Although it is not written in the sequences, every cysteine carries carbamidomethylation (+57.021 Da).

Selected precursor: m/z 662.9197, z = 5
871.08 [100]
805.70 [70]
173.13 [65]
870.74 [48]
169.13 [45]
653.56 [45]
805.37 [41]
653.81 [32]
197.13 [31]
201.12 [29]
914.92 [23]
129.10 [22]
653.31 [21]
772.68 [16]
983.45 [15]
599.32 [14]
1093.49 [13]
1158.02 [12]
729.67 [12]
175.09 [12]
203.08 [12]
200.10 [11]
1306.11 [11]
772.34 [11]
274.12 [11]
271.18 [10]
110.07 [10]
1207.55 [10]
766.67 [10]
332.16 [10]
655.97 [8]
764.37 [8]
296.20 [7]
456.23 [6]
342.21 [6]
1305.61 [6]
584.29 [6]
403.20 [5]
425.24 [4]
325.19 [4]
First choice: SIMAAAGVPVVEGYHGEDQSDQCLKEHARR, probability 90%
Mods: only the fixed ones
Monoisotopic mass: 3309.5619 Da
Precursor mass error: +0.1 ppm
Share of listed intensity explained: 81%
Cleavages seen: 11 of 29
Protein: Methylcrotonoyl-CoA carboxylase subunit alpha, mitochondrial (MCCC1, Q96RQ3)
Peak annotations: imm(H) (110.07) | int. VP-28 (169.13) | a2 (173.13) | int. MA-28 (175.09) | int. VP (197.13) | int. AAG (200.10) | b2 (201.12) | int. MA (203.08) | int. CL (274.12) | int. VPV (296.20) | int. AGVP (325.19) | b3 (332.16) | b4 (403.20) | int. PVVE (425.24) | b5-18 (456.23) | b7-18 (584.29) | y9^2 (599.32) | y16^3 (655.97) | y12^2 (764.37) | y19^3 (772.34) | y19^3 iso1 (772.68) | y20^3 (805.37) | y20^3 iso1 (805.70) | y22^3 (870.74) | y22^3 iso1 (871.08) | y15^2 (914.92) | y16^2 (983.45) | y18^2 (1093.49) | y19^2 (1158.02) | y20^2 (1207.55) | y22^2 (1305.61) | y22^2 iso1 (1306.11)

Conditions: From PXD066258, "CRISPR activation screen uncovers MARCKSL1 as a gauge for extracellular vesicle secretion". Sample origin: Homo sapiens. The proteins were cleaved with trypsin. Precursor fragmentation: HCD.